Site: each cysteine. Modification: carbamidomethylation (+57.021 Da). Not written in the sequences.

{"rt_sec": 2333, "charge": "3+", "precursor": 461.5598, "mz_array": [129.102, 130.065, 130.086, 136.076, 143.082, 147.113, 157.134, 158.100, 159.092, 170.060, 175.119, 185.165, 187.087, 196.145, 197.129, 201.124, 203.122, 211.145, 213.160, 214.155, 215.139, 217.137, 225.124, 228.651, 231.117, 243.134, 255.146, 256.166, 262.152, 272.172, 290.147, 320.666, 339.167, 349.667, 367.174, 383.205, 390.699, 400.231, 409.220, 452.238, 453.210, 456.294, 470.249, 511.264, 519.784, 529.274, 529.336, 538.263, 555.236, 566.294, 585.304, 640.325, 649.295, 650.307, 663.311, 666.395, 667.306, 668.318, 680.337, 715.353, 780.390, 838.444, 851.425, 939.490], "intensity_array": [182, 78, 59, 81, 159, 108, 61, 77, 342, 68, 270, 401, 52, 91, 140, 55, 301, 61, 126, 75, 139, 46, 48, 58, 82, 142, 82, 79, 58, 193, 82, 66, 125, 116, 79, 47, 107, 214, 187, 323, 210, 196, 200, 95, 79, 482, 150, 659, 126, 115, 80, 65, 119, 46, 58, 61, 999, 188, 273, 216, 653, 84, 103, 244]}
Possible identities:
1. TQHMGLWEQPR (prob. 0.99)
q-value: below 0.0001
Neutral mass: 1381.658 Da
Residues whose order the peaks leave open: T1-H3, M4-G5
Annotation: 159.09 imm W | 175.12 y1 | 255.15 y2-NH3 | 272.17 y2 | 349.67 y5-NH3(2+) | 367.17 b3 | 383.21 y3-NH3 | 400.23 y3 | 511.26 y4-H2O | 529.27 y4 | 555.24 b5 | 640.33 a6 | 650.31 b6-H2O | 668.32 b6 | 715.35 y5
Likely interfering peptide: AALEEFSR, 2+, precursor 461.74. Ions: 143.08 b2 | 256.17 b3 | 262.15 y2 | 409.22 y3 | 538.26 y4 | 667.31 y5 | 780.39 y6 | 851.43 y7

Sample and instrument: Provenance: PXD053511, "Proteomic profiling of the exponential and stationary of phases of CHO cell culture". The analysed material came from Cricetulus griseus. Sample conditions: strain: CHO-K1GS (non-antibody producing); material: cell pellet; medium: CD FortiCHO with 4 mM L-glutamine; treatment: cycloheximide before harvest; dose: 100 µg/ml for 5 min; time: 96 h (exponential phase). The digest was prepared with trypsin. Instrument = Orbitrap Eclipse; fragmentation = HCD.